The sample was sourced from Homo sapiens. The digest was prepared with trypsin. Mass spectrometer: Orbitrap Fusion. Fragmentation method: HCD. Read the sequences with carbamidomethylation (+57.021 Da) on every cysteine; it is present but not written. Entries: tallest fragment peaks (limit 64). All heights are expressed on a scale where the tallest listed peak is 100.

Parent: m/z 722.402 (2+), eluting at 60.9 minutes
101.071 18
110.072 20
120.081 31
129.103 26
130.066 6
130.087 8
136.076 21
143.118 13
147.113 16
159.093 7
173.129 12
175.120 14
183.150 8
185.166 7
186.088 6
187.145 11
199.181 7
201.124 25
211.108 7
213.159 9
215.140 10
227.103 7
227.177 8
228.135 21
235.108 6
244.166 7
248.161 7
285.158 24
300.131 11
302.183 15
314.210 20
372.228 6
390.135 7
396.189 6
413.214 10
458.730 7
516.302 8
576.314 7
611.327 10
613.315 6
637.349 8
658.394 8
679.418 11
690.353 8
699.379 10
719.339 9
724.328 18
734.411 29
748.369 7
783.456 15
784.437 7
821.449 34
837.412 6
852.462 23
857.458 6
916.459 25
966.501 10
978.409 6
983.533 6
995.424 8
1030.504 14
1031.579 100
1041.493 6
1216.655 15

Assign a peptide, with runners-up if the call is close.
#1 INGQPISPELFTK (99%)

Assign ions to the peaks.
y1+ 147.113 | y2+ 248.161 | y5+ 637.349 | y6+ 734.411 | y7+ 821.449 | y9+ 1031.579 | y11+ 1216.655 | b2+ 228.135 | b3+ 285.158 | b4+ 413.214 | y1-H2O+ 129.103 | y1-NH3+ 130.087 | b2-NH3+ 211.108 | b4-NH3+ 396.189 | internal-NGQ 300.131 | Q immonium 101.071 | F immonium 120.081

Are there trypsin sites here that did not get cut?
The peptide contains none.